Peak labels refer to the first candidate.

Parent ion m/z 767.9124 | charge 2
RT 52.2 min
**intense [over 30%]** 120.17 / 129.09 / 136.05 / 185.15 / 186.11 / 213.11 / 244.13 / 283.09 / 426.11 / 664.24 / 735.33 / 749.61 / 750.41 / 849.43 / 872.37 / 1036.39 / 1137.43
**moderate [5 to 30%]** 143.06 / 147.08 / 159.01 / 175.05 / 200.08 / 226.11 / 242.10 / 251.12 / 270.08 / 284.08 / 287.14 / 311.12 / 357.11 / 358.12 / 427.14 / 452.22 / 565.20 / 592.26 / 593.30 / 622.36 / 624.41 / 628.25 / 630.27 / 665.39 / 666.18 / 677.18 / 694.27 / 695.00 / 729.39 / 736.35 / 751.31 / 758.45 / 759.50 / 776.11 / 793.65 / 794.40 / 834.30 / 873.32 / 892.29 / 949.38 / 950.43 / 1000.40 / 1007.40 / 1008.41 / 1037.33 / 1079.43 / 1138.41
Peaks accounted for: 147.08 y1, 244.13 y2, 357.11 y3, 630.27 y5, 729.39 y6, 892.29 y7, 949.38 y8, 1036.39 y9, 1137.43 y10, 213.11 b2, 270.08 b3, 129.09 y1-H2O, 226.11 y2-H2O, 185.15 a2, 242.10 a3, 136.05 imm Y, 950.43 y8 M+1, 1037.33 y9 M+1, 1138.41 y10 M+1
Assignment: LVGQTSGYVE(+57.02)SLPK (confidence 75%)

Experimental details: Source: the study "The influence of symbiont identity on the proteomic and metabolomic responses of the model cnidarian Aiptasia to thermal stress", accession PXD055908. Organism: Exaiptasia diaphana. Conditions of this sample: material: host tissue fraction (symbionts removed). Cleaved with trypsin. Instrument used: Orbitrap Fusion Lumos. Fragmentation used: HCD. Fragment masses are of low resolution, good to about 0.5 m/z.